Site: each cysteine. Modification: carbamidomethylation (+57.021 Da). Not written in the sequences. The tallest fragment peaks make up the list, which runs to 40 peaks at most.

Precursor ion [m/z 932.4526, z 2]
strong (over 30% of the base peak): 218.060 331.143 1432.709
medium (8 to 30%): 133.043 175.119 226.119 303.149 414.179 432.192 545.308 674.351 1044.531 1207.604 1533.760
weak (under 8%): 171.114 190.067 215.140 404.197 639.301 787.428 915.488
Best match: CGLTPQYEQLEELQR (prob. 99%)
Modifications: only the fixed ones | Theoretical neutral mass: 1862.8833 Da | Precursor error: +4.0 ppm | Bond coverage: 10 of 14 | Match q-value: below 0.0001 | Neutral mass: 1862.891 Da | Residues the ladder does not order: C1-G2, P5-Q6, E12-Q14
Ions assigned: y11 1432.709, b3 331.143, b2 218.060, y9 1207.604, y8 1044.531, internal-PQ 226.119, b4-H2O 414.179, b4 432.192, y5 674.351, y1 175.119, a3 303.149, y12 1533.760, a1 133.043, y4 545.308, y7 915.488, y6 787.428, internal-LT 215.140, b6-H2O 639.301, internal-GL 171.114, a2 190.067, a4 404.197

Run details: In terms of species, the sample is from Microbacterium sp. Sample details: strain: HG3. The protease used was trypsin. Acquisition instrument: Q Exactive HF.